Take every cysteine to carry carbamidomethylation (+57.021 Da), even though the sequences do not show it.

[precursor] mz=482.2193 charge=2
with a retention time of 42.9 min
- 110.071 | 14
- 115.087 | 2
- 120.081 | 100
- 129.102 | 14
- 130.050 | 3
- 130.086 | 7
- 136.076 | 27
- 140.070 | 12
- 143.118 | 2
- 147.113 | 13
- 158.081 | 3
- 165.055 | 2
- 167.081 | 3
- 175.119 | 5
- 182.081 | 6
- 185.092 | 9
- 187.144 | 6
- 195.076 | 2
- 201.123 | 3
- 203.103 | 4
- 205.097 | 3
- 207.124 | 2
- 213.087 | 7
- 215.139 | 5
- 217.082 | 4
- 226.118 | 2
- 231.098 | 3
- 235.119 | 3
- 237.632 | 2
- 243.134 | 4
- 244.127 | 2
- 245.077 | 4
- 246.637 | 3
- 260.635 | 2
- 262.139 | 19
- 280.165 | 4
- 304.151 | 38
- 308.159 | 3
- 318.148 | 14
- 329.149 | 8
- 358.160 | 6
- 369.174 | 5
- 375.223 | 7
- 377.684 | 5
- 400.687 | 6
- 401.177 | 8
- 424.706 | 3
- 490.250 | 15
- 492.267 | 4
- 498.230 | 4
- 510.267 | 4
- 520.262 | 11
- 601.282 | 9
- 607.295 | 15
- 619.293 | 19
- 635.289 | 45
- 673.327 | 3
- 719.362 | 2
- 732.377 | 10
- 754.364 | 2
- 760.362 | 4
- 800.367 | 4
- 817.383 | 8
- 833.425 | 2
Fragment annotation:
imm(F) 120.08
b(5) 635.29
imm(Y) 136.08
a(5) 607.30
imm(H) 110.07
b(5)^2 318.15
internal ERPH 520.26
y(2) 329.15
b(3) 401.18
y(1) 182.08
a(2) 217.08
b(2) 245.08
b(4) 498.23
internal PH 235.12
y(6)^2 424.71
y(5) 719.36
internal PH-CO 207.12
Leading candidate: DERPHFY
Est. probability: 98%
Mods: none; Precursor mass error: -0.6 ppm; Intensity explained: 48%; Backbone bonds with an ion: 6 of 6; Protein's organism: Bos taurus

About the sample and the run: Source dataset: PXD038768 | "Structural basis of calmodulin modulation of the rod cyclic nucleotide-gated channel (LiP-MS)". Sample from Bos taurus. Sample conditions: material: rod outer segment membranes. Protein digestion was performed with trypsin. Which instrument and fragmentation? Orbitrap Exploris 480 and HCD.